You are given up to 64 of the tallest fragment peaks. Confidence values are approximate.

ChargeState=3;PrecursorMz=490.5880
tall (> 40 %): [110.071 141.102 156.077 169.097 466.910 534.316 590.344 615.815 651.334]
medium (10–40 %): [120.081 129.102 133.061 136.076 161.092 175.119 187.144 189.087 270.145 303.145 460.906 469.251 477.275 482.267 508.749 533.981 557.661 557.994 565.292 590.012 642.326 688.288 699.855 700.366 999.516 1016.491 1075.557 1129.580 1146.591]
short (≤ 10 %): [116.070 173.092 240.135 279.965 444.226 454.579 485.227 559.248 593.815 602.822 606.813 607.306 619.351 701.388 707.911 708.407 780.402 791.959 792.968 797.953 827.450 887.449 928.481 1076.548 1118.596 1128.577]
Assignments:
- imm H, 110.07
- imm F, 120.08
- a2, 141.10
- y1, 156.08
- b2, 169.10
- internal-AT, 173.09
- b3, 240.14
- internal-PAT, 270.15
- y2, 303.15
- y8^2+, 444.23
- y13^3+, 466.91
- y9^2+, 508.75
- y10^2+, 565.29
- y11-H2O^2+, 606.81
- y11-NH3^2+, 607.31
- y11^2+, 615.82
- y12-H2O^2+, 642.33
- y12^2+, 651.33
- y13^2+, 699.86
- y6, 701.39
- y8, 887.45
- y9, 1016.49
- y10, 1129.58
Best candidate: APATLEADRGGKFH, probability 0.99
Monoisotopic mass: 1468.7423 Da
Bond coverage: 9 of 13
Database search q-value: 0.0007
Species: Homo sapiens

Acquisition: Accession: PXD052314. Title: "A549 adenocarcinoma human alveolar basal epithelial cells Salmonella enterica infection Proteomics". The study's record names Escherichia coli and Homo sapiens. Digestion protocol: none (no protease). The fragmentation method was HCD, and the measurements were made on Orbitrap Exploris 480.